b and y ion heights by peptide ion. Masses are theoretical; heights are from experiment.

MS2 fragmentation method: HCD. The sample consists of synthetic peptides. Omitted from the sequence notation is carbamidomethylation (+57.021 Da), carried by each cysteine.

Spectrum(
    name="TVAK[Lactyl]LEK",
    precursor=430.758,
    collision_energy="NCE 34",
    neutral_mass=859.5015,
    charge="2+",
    mzs=[147.113,201.123,272.160,276.155,330.700,380.234,389.239,472.277,589.356,660.393,759.461],
    intensities=[141,207,474,186,8,8,359,5,171,999,102],
    ion=["y1","b2","b3","y2","y5++","y6++","y3","b4","y4","y5","y6"]
)

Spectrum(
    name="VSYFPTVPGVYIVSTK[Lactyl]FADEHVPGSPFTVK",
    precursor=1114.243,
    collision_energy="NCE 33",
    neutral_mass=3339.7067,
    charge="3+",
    mzs=[147.113,187.108,347.229,350.171,497.239,591.350,678.382,735.404,794.408,832.456,931.525,1009.515,1068.584,1197.626,1274.160,1312.653,1383.690,1530.759,1918.954],
    intensities=[78,92,40,194,72,176,40,32,36,999,111,46,51,95,64,62,74,106,78],
    ion=["y1","b2","y3","b3","b4","y5","y6","y7","b7","y8","y9","y18++","y10","y11","y23++","y12","y13","y14","y17"]
)

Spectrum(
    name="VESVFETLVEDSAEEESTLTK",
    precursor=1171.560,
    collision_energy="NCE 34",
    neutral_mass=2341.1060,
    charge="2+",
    mzs=[147.113,229.118,248.160,316.150,361.245,462.292,549.324,678.367,807.409,936.452,1007.489,1094.521,1209.548,1338.591,1437.659,1550.743,1651.791,1780.833,1927.902],
    intensities=[244,999,307,883,228,238,535,452,411,310,194,523,490,963,819,256,343,165,150],
    ion=["y1","b2","y2","b3","y3","y4","y5","y6","y7","y8","y9","y10","y11","y12","y13","y14","y15","y16","y17"]
)

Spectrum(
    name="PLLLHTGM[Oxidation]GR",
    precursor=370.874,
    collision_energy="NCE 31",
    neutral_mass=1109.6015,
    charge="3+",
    mzs=[175.119,211.144,232.140,269.126,287.689,324.228,337.656,338.213,366.724,379.176,394.198,436.197,437.312,450.740,507.282,537.245,574.371,674.304,787.388,900.472],
    intensities=[247,408,55,77,299,500,999,111,26,57,441,516,211,611,458,890,134,319,82,20],
    ion=["y1","b2","y2","y5++","b5++","b3","y6++","b6++","b7++","y3","y7++","y4","b4","y8++","y9++","y5","b5","y6","y7","y8"]
)

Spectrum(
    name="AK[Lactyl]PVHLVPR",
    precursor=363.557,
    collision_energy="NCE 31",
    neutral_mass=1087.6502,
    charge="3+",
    mzs=[175.119,242.666,272.172,303.174,311.195,359.716,360.729,371.240,409.250,409.256,468.282,484.324,509.314,605.341,621.383,718.425,720.452,817.504],
    intensities=[206,19,757,91,999,41,145,254,673,673,28,519,158,29,334,4,39,14],
    ion=["y1","y4++","y2","b5++","y5++","b6++","y6++","y3","b7++","y7++","b4","y4","y8++","b5","y5","b6","y6","y7"]
)

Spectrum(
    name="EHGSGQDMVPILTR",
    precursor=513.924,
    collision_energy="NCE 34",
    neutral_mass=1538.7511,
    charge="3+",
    mzs=[175.119,267.109,300.197,356.138,389.251,502.335,596.242,599.388,711.269,842.310,941.378],
    intensities=[454,76,200,79,172,113,63,999,390,221,49],
    ion=["y1","b2","y5++","b7++","y3","y4","b6","y5","b7","b8","b9"]
)

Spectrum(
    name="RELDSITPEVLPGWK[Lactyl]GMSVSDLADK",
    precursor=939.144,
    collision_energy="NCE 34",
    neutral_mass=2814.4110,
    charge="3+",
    mzs=[147.113,514.262,648.320,815.426,834.420,1022.482,1041.521,1140.589,1222.598],
    intensities=[845,217,353,650,253,405,643,503,999],
    ion=["y1","b4","y6","b7","y8","y10","b9","b10","y11"]
)

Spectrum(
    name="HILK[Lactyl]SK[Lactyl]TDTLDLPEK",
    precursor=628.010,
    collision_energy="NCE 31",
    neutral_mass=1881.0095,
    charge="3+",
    mzs=[147.113,187.108,251.150,282.679,301.163,364.234,373.208,408.229,476.777,486.292,564.350,584.814,601.319,641.356,651.382,714.403,755.412,759.898,815.451,816.441,851.499,868.459,930.478,952.546,1031.526,1067.573,1168.621,1396.732],
    intensities=[530,48,535,82,50,153,999,32,177,215,353,55,549,24,210,228,27,30,309,173,123,4,411,198,302,42,22,4],
    ion=["y1","y3++","b2","b4++","y5++","b3","y3","y7++","b7++","y4","b4","b9++","y5","b10++","b5","y6","b12++","y12++","y7","y13++","b6","b14++","y8","b7","y9","b8","b9","b11"]
)

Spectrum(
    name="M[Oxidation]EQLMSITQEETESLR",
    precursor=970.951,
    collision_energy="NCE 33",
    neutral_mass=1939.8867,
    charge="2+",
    mzs=[175.119,277.085,288.203,375.235,405.144,518.228,863.411,1092.517,1205.601,1292.633,1423.673,1536.757],
    intensities=[500,386,113,271,828,388,213,895,231,999,675,328],
    ion=["y1","b2","y2","y3","b3","b4","y7","y9","y10","y11","y12","y13"]
)

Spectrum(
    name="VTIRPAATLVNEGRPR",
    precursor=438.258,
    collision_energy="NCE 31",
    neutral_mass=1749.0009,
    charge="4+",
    mzs=[175.119,201.123,235.658,243.151,272.172,314.207,364.694,414.228,470.770,479.608,485.294,517.302,521.294,550.985,556.812,614.337,638.398,640.857,709.436,728.380,739.926,775.450,923.567],
    intensities=[390,189,13,39,248,38,36,82,16,65,36,609,104,999,87,55,18,82,26,160,19,7,13],
    ion=["y1","b2","b4++","y4++","y2","b3","y6++","y7++","y8++","y13+++","y4","y14+++","y9++","y15+++","y10++","y5","b6","y12++","b7","y6","b14++","y14++","b9"]
)

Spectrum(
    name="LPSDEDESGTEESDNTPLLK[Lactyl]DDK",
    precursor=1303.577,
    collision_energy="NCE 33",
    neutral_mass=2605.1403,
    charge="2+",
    mzs=[147.113,211.144,298.176,413.203],
    intensities=[413,555,823,999],
    ion=["y1","b2","b3","b4"]
)

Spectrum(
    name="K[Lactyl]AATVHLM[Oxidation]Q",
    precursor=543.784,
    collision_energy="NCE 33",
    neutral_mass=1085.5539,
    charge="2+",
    mzs=[147.076,272.160,294.112,340.690,343.198,407.196,544.255,643.323,680.373,744.371,815.408,886.445],
    intensities=[245,427,196,179,594,290,716,167,258,265,999,525],
    ion=["y1","b2","y2","b6++","b3","y3","y4","y5","b6","y6","y7","y8"]
)